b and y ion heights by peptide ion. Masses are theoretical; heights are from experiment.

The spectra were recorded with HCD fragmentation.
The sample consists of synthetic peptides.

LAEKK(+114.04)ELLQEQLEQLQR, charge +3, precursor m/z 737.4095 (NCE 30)
{175.1190, 24.0} = y1
{185.1284, 31.0} = b2
{303.1775, 23.0} = y2
{314.1711, 7.0} = b3
{393.7271, 3.0} = y6^2+
{407.2269, 3.0} = b6^2+
{416.2616, 24.0} = y3
{442.2660, 3.0} = b4
{463.7689, 12.0} = b7^2+
{520.3110, 14.0} = b8^2+
{544.3202, 47.0} = y4
{584.3402, 15.0} = b9^2+
{586.3069, 4.0} = y9^2+
{642.8489, 2.0} = y10^2+
{648.8615, 16.0} = b10^2+
{673.3628, 100.0} = y5
{684.4039, 10.0} = b5
{699.3910, 6.0} = y11^2+
{712.8908, 14.0} = b11^2+
{769.4329, 11.0} = b12^2+
{786.4468, 84.0} = y6
{813.4465, 23.0} = b6
{833.9542, 3.0} = b13^2+
{884.9813, 5.0} = y13^2+
{897.9835, 2.0} = b14^2+
{914.5054, 55.0} = y7
{926.5306, 40.0} = b7
{949.0287, 7.0} = y14^2+
{954.5255, 3.0} = b15^2+
{1013.5500, 9.0} = y15^2+
{1039.6146, 25.0} = b8
{1043.5480, 65.0} = y8
{1049.0686, 6.0} = y16^2+
{1167.6732, 7.0} = b9
{1171.6066, 28.0} = y9
{1284.6907, 6.0} = y10
{1296.7158, 5.0} = b10

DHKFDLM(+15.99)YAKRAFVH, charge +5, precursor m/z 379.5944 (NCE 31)
{156.0768, 100.0} = y1
{253.0931, 38.0} = b2
{255.1452, 8.0} = y2
{264.6319, 5.0} = b4^2+
{276.8328, 4.0} = y7^3+
{315.1795, 6.0} = y5^2+
{322.1454, 15.0} = b5^2+
{331.1873, 4.0} = y8^3+
{378.6874, 14.0} = b6^2+
{379.2270, 35.0} = y6^2+
{380.1991, 6.0} = y9^3+
{381.1881, 7.0} = b3
{402.2136, 2.0} = y3
{414.7456, 47.0} = y7^2+
{417.8937, 6.0} = y10^3+
{452.2051, 3.0} = b7^2+
{456.2361, 4.0} = y11^3+
{496.2773, 31.0} = y8^2+
{528.2565, 10.0} = b4
{569.7949, 8.0} = y9^2+
{629.3518, 2.0} = y5
{643.2834, 6.0} = b5
{756.3675, 2.0} = b6
{828.4839, 3.0} = y7

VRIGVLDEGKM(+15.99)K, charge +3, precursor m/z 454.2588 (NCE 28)
{147.1128, 3.0} = y1
{213.6448, 1.0} = b4^2+
{240.1360, 8.0} = y4^2+
{256.1768, 4.0} = b2
{263.1790, 3.0} = b5^2+
{294.1482, 8.0} = y2
{304.6573, 15.0} = y5^2+
{319.7210, 3.0} = b6^2+
{362.1707, 15.0} = y6^2+
{369.2609, 1.0} = b3
{377.2345, 5.0} = b7^2+
{418.7128, 15.0} = y7^2+
{422.2432, 3.0} = y3
{426.2823, 21.0} = b4
{479.2646, 22.0} = y4
{525.3508, 100.0} = b5
{553.2997, 2.0} = y10^2+
{607.8317, 2.0} = b11^2+
{608.3073, 17.0} = y5
{638.4348, 18.0} = b6
{723.3342, 34.0} = y6
{753.4617, 32.0} = b7
{836.4182, 5.0} = y7
{882.5043, 4.0} = b8
{939.5258, 2.0} = b9
{1067.6207, 2.0} = b10

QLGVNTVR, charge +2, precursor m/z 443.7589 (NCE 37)
{175.1190, 29.0} = y1
{242.1499, 3.0} = b2
{274.1874, 7.0} = y2
{299.1714, 2.0} = b3
{375.2350, 13.0} = y3
{489.2780, 61.0} = y4
{588.3464, 10.0} = y5
{645.3679, 100.0} = y6
{758.4519, 13.0} = y7

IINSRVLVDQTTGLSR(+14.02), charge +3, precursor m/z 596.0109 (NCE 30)
{189.1346, 7.0} = y1
{227.1754, 14.0} = b2
{276.1666, 5.0} = y2
{292.6794, 1.0} = b5^2+
{342.2136, 4.0} = b6^2+
{389.2507, 4.0} = y3
{446.2722, 26.0} = y4
{547.3198, 34.0} = y5
{584.3515, 7.0} = b5
{648.3675, 25.0} = y6
{679.8912, 2.0} = y12^2+
{683.4199, 8.0} = b6
{723.4072, 9.0} = y13^2+
{776.4261, 10.0} = y7
{780.4286, 100.0} = y14^2+
{796.5040, 18.0} = b7
{836.9706, 21.0} = y15^2+
{891.4531, 11.0} = y8
{895.5724, 14.0} = b8
{990.5214, 4.0} = y9
{1010.5993, 15.0} = b9
{1138.6578, 6.0} = b10

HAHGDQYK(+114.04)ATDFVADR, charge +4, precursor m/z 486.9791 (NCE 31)
{173.5847, 4.0} = b3^2+
{175.1190, 26.0} = y1
{202.0955, 2.0} = b4^2+
{209.1033, 9.0} = b2
{230.6293, 4.0} = y4^2+
{259.6089, 14.0} = b5^2+
{290.1459, 9.0} = y2
{304.1635, 2.0} = y5^2+
{323.6382, 13.0} = b6^2+
{346.1622, 3.0} = b3
{361.1830, 100.0} = y3
{374.8407, 1.0} = b9^3+
{403.1837, 3.0} = b4
{405.1699, 7.0} = b7^2+
{408.5233, 2.0} = b10^3+
{446.8656, 3.0} = b11^3+
{460.2514, 54.0} = y4
{518.2106, 9.0} = b5
{526.2388, 9.0} = b8^2+
{561.7574, 6.0} = b9^2+
{568.7884, 2.0} = y9^2+
{607.3198, 27.0} = y5
{612.2812, 4.0} = b10^2+
{646.2692, 11.0} = b6
{650.3200, 1.0} = y10^2+
{669.7947, 9.0} = b11^2+
{722.3468, 17.0} = y6
{743.3289, 6.0} = b12^2+
{809.3325, 11.0} = b7
{823.3945, 7.0} = y7
{894.4316, 4.0} = y8
{1051.4705, 1.0} = b8

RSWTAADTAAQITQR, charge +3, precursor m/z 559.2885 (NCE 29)
{175.1190, 22.0} = y1
{202.6162, 1.0} = y3^2+
{259.1583, 3.0} = y4^2+
{301.6559, 4.0} = b5^2+
{303.1775, 17.0} = y2
{323.1876, 7.0} = y5^2+
{337.1745, 11.0} = b6^2+
{358.7061, 7.0} = y6^2+
{394.2247, 3.0} = y7^2+
{394.6879, 7.0} = b7^2+
{404.2252, 96.0} = y3
{430.2197, 6.0} = b3
{444.7485, 2.0} = y8^2+
{445.2118, 39.0} = b8^2+
{480.7303, 14.0} = b9^2+
{516.2489, 11.0} = b10^2+
{517.3093, 98.0} = y4
{531.2674, 18.0} = b4
{580.2782, 2.0} = b11^2+
{602.3045, 50.0} = b5
{636.8202, 2.0} = b12^2+
{645.3679, 94.0} = y5
{673.3416, 34.0} = b6
{687.3441, 1.0} = b13^2+
{716.4050, 100.0} = y6
{787.4421, 27.0} = y7
{788.3686, 49.0} = b7
{888.4897, 8.0} = y8
{889.4163, 24.0} = b8
{960.4534, 26.0} = b9
{1003.5167, 8.0} = y9
{1031.4905, 14.0} = b10
{1159.5491, 10.0} = b11